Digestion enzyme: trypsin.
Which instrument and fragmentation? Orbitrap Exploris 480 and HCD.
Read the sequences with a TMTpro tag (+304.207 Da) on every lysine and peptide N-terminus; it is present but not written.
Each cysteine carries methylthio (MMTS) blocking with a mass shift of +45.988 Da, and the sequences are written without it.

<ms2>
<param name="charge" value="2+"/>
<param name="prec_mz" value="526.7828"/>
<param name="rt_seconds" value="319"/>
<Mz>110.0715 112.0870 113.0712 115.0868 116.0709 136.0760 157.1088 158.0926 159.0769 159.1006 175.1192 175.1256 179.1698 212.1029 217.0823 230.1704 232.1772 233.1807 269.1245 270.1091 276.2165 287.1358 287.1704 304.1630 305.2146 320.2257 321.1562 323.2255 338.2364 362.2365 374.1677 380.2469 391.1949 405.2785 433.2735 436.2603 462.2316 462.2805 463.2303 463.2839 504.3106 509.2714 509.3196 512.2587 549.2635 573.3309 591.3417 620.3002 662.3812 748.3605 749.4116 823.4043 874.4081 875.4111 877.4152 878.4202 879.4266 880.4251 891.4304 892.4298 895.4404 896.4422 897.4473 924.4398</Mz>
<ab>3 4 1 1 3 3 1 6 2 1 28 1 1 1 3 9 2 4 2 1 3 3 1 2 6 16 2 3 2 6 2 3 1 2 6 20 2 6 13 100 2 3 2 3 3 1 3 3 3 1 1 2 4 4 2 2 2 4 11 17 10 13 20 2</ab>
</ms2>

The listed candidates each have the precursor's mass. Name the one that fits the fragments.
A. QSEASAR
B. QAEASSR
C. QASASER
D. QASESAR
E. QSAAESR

Answer: C

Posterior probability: 99%
Ion assignments: y1 175.1192, y2 304.1630, y3 391.1949, y4 462.2316, y5 549.2635, y6 620.3002, b1 433.2735, b2 504.3106, b3 591.3417, b4 662.3812, b5 749.4116, y1-H2O 157.1088, y1-NH3 158.0926, y2-NH3 287.1358, y3-NH3 374.1677, b3-H2O 573.3309, a1 405.2785, R-NH3 immonium 112.0870, intact tag 305.2146